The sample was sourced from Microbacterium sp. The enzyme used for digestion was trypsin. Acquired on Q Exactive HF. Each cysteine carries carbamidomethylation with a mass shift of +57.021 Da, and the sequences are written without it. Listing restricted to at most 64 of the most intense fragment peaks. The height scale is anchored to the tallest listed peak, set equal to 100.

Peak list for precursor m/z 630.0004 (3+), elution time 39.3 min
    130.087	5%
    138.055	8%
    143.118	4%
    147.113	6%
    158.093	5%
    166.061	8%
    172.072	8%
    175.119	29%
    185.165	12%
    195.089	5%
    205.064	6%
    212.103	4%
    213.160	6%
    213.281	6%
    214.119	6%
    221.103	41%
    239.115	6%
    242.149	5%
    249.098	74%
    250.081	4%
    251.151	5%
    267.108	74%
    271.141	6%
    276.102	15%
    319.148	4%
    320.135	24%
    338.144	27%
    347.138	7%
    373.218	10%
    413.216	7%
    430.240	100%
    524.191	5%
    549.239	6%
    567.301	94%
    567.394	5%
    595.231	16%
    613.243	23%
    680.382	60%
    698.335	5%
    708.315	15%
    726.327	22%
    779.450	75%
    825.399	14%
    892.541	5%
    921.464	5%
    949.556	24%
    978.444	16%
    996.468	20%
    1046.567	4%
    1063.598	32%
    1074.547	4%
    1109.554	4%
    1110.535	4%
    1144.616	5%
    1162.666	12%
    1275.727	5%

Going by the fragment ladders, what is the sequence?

The precursor at m/z 630.0004, charge 3+, has a neutral mass of 1886.979 Da.

Series: y; read from: C-terminus; start: water plus a proton (19.018):
y1 175.119: +156.101 = R
y3 373.218: +198.099 = perhaps P + T (order unknown)
y4 430.240: +57.022 = G
y5 567.301: +137.061 = H
y6 680.382: +113.081 = L/I
y7 779.450: +99.068 = V
y8 892.541: +113.091 = L/I
y9 949.556: +57.015 = G
y10 1063.598: +114.042 = N
y11 1162.666: +99.068 = V
Remaining mass between the last y ion and MH+: 725.32 = unidentified residues

b-ion ladder, read starting at the N-terminus, from a single proton (1.007):
b2 267.108: +266.101 = perhaps E + H (order unknown)
b3 338.144: +71.036 = A
b(n) 613.243: +275.099 = perhaps M(+15.99) + Q (order unknown)
b(n) 726.327: +113.084 = L/I
b(n) 825.399: +99.072 = V
b(n) 996.468: +171.069 = perhaps G + N (order unknown)
b(n) 1109.554: +113.086 = L/I

Reading, N- to C-terminus: (266.101 Da)A(275.099 Da)LVNGLVLHG(198.099 Da)R (unresolved stretches are given as masses). L = Leu or Ile.

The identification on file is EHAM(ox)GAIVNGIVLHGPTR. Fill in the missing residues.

266.101: EH, 266.102 by calculation
275.099: M(ox)GA, 275.094 by calculation
198.099: PT, 198.100 by calculation
The peptide's calculated mass is 1886.979 Da.

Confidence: 99%
Interpreted peaks: 175.119 [y1+], 373.218 [y3+], 430.240 [y4+], 567.301 [y5+], 680.382 [y6+], 779.450 [y7+], 892.541 [y8+], 949.556 [y9+], 1063.598 [y10+], 1162.666 [y11+], 267.108 [b2+], 338.144 [b3+], 613.243 [b6+], 726.327 [b7+], 825.399 [b8+], 996.468 [b10+], 1109.554 [b11+], 158.093 [y1-NH3+], 413.216 [y4-NH3+], 1046.567 [y10-NH3+], 249.098 [b2-H2O+], 320.135 [b3-H2O+], 524.191 [b5-H2O+], 549.239 [b6-CH4SO+], 595.231 [b6-H2O+], 708.315 [b7-H2O+], 978.444 [b10-H2O+], 1144.616 [b12-CH4SO+], 239.115 [a2+], 172.072 [internal-NG], 185.165 [internal-IV-CO], 195.089 [internal-HG], 205.064 [internal-M(ox)G], 213.160 [internal-IV], 214.119 [internal-VN], 242.149 [internal-GAI], 251.151 [internal-LH], 271.141 [internal-VNG], 276.102 [internal-AM(ox)G], 347.138 [internal-AM(ox)GA]